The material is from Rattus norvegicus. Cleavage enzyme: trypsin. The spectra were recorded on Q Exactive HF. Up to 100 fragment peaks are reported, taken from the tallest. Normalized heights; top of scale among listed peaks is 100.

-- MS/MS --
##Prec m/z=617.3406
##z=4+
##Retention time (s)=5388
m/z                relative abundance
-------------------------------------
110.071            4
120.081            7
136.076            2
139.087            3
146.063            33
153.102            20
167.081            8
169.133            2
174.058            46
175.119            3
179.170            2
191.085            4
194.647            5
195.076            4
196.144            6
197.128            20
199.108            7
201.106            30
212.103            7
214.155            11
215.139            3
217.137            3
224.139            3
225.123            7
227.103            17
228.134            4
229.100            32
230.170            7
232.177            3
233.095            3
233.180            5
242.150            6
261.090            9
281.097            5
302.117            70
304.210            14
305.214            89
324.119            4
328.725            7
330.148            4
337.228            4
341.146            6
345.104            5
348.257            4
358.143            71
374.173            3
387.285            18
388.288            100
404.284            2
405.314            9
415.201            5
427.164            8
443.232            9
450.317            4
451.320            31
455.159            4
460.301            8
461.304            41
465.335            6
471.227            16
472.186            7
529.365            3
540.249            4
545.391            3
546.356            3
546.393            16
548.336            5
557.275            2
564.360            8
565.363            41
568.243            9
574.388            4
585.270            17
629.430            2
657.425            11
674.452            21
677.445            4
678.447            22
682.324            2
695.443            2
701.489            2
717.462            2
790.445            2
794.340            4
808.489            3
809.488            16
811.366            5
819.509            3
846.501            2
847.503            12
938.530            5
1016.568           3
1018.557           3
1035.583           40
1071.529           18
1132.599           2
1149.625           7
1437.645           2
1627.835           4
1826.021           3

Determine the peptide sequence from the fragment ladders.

The precursor's neutral mass is 2465.333 Da, given m/z 617.3406 and charge 4+.

y series, read from the C-terminus, starting from water plus a proton (19.018):
y1 451.320: +432.302 = K(+304.21)
y2 565.363: +114.043 = N
y3 678.447: +113.084 = L/I
y4 809.488: +131.041 = M
y5 938.530: +129.042 = E
y6 1035.583: +97.053 = P
y7 1149.625: +114.042 = N
Subtract the last y ion from the whole peptide (MH+): 1316.72 = a gap, left open

We read the b series from the N-terminus, starting from a proton (1.007):
b1 174.058: +173.051 = M with the terminal +42.01
b2 302.117: +128.059 = Q
b3 415.201: +113.084 = L/I
b4 847.503: +432.302 = K(+304.21)

b 847.503 plus y 1149.625 differs from the neutral mass plus two protons by 470.22 = a gap, left open

These singly charged ions give only part of the sequence: [Acetyl]-MQLK[TMTpro][470.22]NPEMLNK[TMTpro]. L = Leu or Ile.

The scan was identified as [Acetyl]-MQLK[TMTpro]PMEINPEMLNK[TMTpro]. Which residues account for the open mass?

The gap of 470.22 is PMEI, calculated 470.220.
Peptide mass: 2465.334 Da (calculated).

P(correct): 99%
What each peak is:
146.063: a1+
174.058: b1+
302.117: b2+
305.214: intact tag
341.146: int NPE
358.143: int PME
374.173: int MEI
415.201: b3+
451.320: y1+
471.227: int PMEI
472.186: int NPEM
548.336: y2-NH3+
565.363: y2+
585.270: int PMEIN
674.452: int QLK[TMTpro]
678.447: y3+
682.324: int PMEINP
790.445: int K[TMTpro]PME
809.488: y4+
819.509: a4+
847.503: b4+
938.530: y5+
1018.557: y6-NH3+
1035.583: y6+
1132.599: y7-NH3+
1149.625: y7+